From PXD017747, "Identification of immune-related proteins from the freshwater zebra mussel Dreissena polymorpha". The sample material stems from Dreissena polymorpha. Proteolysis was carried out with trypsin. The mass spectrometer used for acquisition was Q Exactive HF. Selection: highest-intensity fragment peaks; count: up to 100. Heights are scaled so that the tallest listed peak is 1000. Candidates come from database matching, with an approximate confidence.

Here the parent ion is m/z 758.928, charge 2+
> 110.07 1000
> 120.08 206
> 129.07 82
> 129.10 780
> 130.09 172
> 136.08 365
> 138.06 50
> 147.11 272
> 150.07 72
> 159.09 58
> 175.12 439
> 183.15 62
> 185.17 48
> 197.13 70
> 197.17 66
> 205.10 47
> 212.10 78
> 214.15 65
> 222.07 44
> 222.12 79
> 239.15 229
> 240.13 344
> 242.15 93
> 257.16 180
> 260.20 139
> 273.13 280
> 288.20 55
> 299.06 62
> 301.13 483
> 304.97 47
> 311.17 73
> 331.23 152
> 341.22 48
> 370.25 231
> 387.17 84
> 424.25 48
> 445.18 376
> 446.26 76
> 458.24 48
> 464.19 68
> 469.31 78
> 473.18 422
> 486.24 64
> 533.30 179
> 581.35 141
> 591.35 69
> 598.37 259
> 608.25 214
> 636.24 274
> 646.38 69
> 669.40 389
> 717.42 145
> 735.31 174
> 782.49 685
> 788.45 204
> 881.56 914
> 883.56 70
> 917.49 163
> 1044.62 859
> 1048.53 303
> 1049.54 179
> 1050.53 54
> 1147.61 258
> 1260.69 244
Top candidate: KQIVMEAALSDAIK, probability 99%
Modified residues: none; Formula: C66H117N17O21S; Monoisotopic mass: 1515.8331 Da; Share of listed intensity explained: 31%; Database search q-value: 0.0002; Neutral mass: 1515.841 Da
Ion assignments: 129.10 (y1-H2O), 130.09 (y1-NH3), 147.11 (y1), 239.15 (b2-H2O), 240.13 (b2-NH3), 257.16 (b2), 260.20 (y2), 331.23 (y3), 341.22 (int(QIV)), 370.25 (b3), 446.26 (y4), 469.31 (b4), 533.30 (y5), 646.38 (y6), 717.42 (y7), 788.45 (y8), 917.49 (y9), 1048.53 (y10), 1147.61 (y11), 1260.69 (y12)